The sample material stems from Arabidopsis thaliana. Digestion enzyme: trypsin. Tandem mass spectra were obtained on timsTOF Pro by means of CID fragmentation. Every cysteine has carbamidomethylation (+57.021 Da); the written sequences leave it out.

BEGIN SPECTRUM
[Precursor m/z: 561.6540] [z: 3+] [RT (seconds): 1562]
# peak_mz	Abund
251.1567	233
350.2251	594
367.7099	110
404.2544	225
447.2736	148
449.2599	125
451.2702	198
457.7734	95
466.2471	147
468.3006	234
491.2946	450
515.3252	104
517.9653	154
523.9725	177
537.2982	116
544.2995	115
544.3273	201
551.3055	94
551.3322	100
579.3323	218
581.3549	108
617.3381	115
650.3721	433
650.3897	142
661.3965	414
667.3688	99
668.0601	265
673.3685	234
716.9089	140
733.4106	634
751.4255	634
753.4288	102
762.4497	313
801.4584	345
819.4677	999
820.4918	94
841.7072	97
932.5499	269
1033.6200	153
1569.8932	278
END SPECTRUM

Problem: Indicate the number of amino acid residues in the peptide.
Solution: Peptide length = 16 residues.

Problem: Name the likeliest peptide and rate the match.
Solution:
  IHVTQATLGTGLSKEK: 99%

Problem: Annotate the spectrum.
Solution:
ion	m/z
y3+ +KEK	404.2544
y4+ +S	491.2946
y6+ +GL	661.3965
y7+ +T	762.4497
y8+ +G	819.4677
y9+ +L	932.5499
y10+ +T	1033.6200
y13++ +TQA	667.3688
y14++ +V	716.9089
y15+ +H	1569.8932
b2+ +IH	251.1567
b3+ +V	350.2251
b4+ +T	451.2702
b5+ +Q	579.3323
b6+ +A	650.3721
b7+ +T	751.4255
y8-H2O+	801.4584
y9-H2O++	457.7734
y11-NH3++	544.2995
b7-H2O+	733.4106
internal HVTQ	466.2471

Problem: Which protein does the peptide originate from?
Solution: Peptidyl-prolyl cis-trans isomerase FKBP53 (FKBP53, Q93ZG9), residues 25 to 40 (shared; other genes: 2).

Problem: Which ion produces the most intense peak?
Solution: At m/z 819.4677 the ion is y8+, which denotes the last 8 residues (GTGLSKEK), charge 1+.

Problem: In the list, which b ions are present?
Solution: b2, b3, b4, b5, b6 and b7.

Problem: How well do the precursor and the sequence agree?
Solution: Theory gives m/z 561.6527; the error is then +2.3 ppm.